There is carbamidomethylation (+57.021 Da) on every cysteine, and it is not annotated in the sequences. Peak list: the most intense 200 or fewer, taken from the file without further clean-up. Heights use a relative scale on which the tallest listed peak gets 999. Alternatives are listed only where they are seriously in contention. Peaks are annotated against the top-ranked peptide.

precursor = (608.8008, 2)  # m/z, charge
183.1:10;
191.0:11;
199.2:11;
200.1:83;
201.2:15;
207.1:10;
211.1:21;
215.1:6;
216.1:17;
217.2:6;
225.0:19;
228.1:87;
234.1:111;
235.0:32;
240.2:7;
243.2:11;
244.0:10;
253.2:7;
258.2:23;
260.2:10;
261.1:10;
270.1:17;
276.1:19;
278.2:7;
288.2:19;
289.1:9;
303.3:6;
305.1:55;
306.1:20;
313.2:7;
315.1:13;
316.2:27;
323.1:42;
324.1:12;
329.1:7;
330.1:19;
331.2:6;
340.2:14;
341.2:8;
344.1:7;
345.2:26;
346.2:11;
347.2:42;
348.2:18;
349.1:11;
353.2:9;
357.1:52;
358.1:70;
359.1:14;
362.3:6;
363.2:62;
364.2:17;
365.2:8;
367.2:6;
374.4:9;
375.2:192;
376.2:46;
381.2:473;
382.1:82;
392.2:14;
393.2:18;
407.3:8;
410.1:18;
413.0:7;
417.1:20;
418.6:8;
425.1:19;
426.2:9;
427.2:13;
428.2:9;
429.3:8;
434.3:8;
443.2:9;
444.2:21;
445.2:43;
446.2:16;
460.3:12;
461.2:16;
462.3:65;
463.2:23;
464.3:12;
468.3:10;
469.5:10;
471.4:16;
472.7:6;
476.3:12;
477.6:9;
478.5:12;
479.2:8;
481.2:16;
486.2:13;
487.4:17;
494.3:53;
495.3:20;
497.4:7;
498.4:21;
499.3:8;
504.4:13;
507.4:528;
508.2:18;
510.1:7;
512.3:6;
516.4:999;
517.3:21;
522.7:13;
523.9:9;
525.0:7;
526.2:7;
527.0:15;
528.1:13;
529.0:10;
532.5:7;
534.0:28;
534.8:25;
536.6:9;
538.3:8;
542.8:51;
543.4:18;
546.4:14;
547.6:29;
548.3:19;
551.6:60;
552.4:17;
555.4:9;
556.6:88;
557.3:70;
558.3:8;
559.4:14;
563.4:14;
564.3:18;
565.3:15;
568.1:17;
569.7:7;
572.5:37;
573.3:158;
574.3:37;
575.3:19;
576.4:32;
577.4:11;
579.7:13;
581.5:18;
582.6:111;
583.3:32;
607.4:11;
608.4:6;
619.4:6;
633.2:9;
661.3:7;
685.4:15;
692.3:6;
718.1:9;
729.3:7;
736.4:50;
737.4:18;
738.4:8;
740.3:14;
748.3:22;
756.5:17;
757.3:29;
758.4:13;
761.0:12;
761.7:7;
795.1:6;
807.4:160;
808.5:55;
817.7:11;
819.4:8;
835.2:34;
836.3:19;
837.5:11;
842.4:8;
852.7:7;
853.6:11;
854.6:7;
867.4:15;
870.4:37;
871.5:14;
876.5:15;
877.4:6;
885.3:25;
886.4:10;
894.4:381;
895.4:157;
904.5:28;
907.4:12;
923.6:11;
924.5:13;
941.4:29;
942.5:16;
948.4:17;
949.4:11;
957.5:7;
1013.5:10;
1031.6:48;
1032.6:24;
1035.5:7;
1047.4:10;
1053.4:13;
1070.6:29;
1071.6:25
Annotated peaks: b3-H2O = 305.1 | b3 = 323.1 | y3 = 347.2 | y9-H2O^2 = 507.4 | y9^2 = 516.4 | y6 = 736.4 | y6 iso1 = 737.4 | b7 = 757.3 | b7 iso1 = 758.4 | y7 = 807.4 | y7 iso1 = 808.5 | b8 = 870.4 | b8 iso1 = 871.5 | y8 = 894.4 | y8 iso1 = 895.4 | b9 = 941.4 | b9 iso1 = 942.5 | y9 = 1031.6 | y9 iso1 = 1032.6 | b10 = 1070.6 | b10 iso1 = 1071.6
Potential peptides: {"NAHSAEFLAEK": 0.99}
Monoisotopic mass: 1215.5884 Da
Precursor mass error: -1.1 ppm
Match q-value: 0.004
Protein match: CTP synthase (glutamine hydrolyzing) (pyrG, Q601V1)
Position in protein: 399-409
Species: Mesomycoplasma hyopneumoniae
Stretches of unproven order: N1-A2, E6-F7

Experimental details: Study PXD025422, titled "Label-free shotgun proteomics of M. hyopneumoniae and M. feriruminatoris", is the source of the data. The study covers Mesomycoplasma hyopneumoniae 232 and Mycoplasma feriruminatoris. Sample details: strain: 232; material: cells; medium: Hayflick medium without glucose with 0.5% sodium pyruvate; time: 48 h growth. The protease here was trypsin. Which instrument and fragmentation? LTQ Orbitrap Velos and CID. Fragments were measured at unit resolution, so match them within 0.5 m/z.